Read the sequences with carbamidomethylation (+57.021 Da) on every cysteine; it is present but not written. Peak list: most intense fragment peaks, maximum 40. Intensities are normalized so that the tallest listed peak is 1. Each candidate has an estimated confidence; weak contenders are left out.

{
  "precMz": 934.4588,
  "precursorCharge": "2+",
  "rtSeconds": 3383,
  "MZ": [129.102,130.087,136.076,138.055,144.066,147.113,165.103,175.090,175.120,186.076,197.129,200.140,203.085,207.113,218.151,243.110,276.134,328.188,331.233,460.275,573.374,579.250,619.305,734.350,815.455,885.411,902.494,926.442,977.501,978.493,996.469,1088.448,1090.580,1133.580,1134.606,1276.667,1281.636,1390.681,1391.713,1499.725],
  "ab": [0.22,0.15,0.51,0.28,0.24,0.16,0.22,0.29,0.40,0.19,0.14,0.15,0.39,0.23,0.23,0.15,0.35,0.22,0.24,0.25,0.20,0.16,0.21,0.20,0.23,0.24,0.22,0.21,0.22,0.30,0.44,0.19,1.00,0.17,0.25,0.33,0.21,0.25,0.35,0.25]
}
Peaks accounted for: y_1-H2O+ = 129.102, y_1-NH3+ = 130.087, y_1+ = 147.113, a_2+ = 175.090, y_2-H2O+ = 200.140, b_2+ = 203.085, y_2+ = 218.151, y_3+ = 331.233, y_4+ = 460.275, y_7+ = 815.455, y_8+ = 902.494, y_10+ = 1090.580, y_11+ = 1276.667, y_12+ = 1390.681
Candidates, best first:
* AMFQNWSTSNQLELAK (prob. 0.99)
Theoretical neutral mass: 1866.8934 Da
Matched intensity: 38%
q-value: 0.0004
Observed mass: 1866.903 Da

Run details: The protease here was trypsin. Fragmentation method: HCD.